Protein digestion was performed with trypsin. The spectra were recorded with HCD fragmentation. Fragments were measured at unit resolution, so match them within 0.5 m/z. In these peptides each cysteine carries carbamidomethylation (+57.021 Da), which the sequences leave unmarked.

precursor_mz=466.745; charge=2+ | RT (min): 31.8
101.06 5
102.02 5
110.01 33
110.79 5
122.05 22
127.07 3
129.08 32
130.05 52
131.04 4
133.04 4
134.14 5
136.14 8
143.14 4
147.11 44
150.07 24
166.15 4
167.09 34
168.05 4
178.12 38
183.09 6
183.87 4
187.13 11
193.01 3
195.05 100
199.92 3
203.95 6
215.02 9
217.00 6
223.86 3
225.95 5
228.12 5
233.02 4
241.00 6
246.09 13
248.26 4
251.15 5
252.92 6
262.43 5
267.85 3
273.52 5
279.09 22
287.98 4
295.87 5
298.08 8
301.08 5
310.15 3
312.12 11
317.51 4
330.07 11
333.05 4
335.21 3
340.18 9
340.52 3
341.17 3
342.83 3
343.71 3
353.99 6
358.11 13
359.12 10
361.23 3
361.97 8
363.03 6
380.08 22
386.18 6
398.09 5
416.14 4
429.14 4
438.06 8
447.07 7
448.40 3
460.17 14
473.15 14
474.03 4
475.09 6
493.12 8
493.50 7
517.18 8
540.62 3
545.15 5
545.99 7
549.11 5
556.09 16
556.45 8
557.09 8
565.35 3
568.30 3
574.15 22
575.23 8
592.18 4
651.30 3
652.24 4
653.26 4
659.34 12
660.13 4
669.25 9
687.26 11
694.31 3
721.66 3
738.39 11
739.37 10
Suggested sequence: GHYDTLVK (confident)
PTMs: none
Chemical formula: C42H65N11O13
Share of listed intensity explained: 46%
Cleavages seen: 6 of 7
Observed mass: 931.475 Da
Stretches of unproven order: G1-H2
Ions assigned:
* 110.01 = imm H
* 129.08 = y1-H2O
* 130.05 = y1-NH3
* 136.14 = imm Y
* 147.11 = y1
* 167.09 = a2
* 195.05 = b2
* 246.09 = y2
* 330.07 = a3
* 340.18 = b3-H2O
* 358.11 = b3
* 460.17 = y4
* 473.15 = b4
* 474.03 = b4 iso1
* 556.09 = b5-H2O
* 574.15 = b5
* 669.25 = b6-H2O
* 687.26 = b6
* 738.39 = y6